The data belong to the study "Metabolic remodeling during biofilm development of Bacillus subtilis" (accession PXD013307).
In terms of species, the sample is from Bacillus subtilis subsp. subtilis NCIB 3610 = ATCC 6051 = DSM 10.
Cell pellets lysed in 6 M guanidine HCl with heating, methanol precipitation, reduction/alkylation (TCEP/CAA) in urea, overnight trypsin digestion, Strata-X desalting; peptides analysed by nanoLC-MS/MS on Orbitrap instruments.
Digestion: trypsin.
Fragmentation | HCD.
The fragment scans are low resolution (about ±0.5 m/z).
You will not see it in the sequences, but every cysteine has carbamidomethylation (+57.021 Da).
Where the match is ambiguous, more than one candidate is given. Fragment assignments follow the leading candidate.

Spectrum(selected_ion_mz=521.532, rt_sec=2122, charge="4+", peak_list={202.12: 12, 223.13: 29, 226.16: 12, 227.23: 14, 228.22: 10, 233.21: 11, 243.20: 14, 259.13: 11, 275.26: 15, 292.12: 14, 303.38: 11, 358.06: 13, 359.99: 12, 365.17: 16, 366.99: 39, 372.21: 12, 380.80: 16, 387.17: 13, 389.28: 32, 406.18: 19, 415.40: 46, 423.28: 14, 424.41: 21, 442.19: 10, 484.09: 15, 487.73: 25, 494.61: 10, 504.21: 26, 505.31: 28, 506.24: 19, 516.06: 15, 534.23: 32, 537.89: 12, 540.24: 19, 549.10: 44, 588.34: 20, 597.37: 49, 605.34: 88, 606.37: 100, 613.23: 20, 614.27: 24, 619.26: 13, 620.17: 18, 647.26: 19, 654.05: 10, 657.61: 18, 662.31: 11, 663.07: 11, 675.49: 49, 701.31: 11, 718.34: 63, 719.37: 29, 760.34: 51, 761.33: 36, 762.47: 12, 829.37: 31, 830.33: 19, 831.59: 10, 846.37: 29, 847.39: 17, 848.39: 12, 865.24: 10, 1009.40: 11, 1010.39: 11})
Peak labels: 275.26 [y2], 389.28 [y3], 504.21 [y4], 605.34 [y5], 718.34 [y6], 846.37 [y7], 1009.40 [y8], 505.31 [y8++], 549.10 [y9++], 662.31 [y11++], 534.23 [y13+++], 227.23 [b2], 613.23 [b5], 760.34 [b6], 380.80 [b6++], 537.89 [b9++], 619.26 [b10++], 372.21 [y3-NH3], 701.31 [y6-NH3], 829.37 [y7-NH3], 719.37 [y6 M+1], 830.33 [y7-NH3 M+1], 847.39 [y7 M+1]
Leading candidate: LIKEEFINSYQLTDNKK [99%]
Share of listed intensity explained: 43%
Bond coverage: 12 of 16
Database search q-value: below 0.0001
Source protein: HTH-type transcriptional regulator PchR (pchR, P40762)
Location: 85-101
Organism: Bacillus subtilis
Order taken from the database: K3-E4, I7-N8